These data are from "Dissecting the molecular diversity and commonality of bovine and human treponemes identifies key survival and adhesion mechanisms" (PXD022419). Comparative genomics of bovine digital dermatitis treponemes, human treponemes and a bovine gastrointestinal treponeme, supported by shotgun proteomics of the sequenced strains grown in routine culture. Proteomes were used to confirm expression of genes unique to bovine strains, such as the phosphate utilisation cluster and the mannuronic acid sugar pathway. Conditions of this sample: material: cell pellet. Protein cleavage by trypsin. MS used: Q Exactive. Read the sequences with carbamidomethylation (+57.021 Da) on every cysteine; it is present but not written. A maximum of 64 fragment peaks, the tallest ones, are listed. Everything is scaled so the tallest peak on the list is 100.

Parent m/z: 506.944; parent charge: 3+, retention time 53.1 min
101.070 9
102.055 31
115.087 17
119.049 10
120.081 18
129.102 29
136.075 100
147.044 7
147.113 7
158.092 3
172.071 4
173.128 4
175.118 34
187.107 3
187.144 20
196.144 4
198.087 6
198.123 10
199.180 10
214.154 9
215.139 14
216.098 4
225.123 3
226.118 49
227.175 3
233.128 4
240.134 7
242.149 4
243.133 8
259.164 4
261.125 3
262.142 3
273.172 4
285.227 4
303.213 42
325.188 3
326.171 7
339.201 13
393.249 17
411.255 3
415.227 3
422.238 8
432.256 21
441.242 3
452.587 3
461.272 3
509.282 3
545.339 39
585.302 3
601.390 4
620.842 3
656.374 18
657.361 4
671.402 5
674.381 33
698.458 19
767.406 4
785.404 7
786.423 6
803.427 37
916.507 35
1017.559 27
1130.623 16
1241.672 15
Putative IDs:
- YPQLTLEELEKR (very high, 99%)
Intensity explained: 71% | Protein match: Carbamoyltransferase YgeW (HMPREF9195_00459, A0AA87TH88) | Order taken from the database: Q3-L4
Fragment annotation: 136.08 immonium Y | 226.12 int(PQ) | 303.21 y2+ | 545.34 y4+ | 803.43 y6+ | 916.51 y7+ | 175.12 y1+ | 674.38 y5+ | 102.06 immonium E | 1017.56 y8+ | 432.26 y3+ | 187.14 int(LT-CO) | 656.37 y5-H2O+ | 1241.67 y10-NH3+ | 215.14 int(LT) | 339.20 int(PQL) | 198.12 int(PQ-CO) | 101.07 immonium Q | 214.15 int(QL-CO) | 243.13 int(LE) | 273.17 y4++ | 242.15 int(QL) | 657.36 y5-NH3+ | 233.13 a2+ | 158.09 y1-NH3+ | 415.23 y3-NH3+ | 225.12 int(LE-H2O) | 585.30 b5-H2O+ | 620.84 y10-H2O++ | 452.59 y11+++ | 509.28 y8++ | 261.13 b2+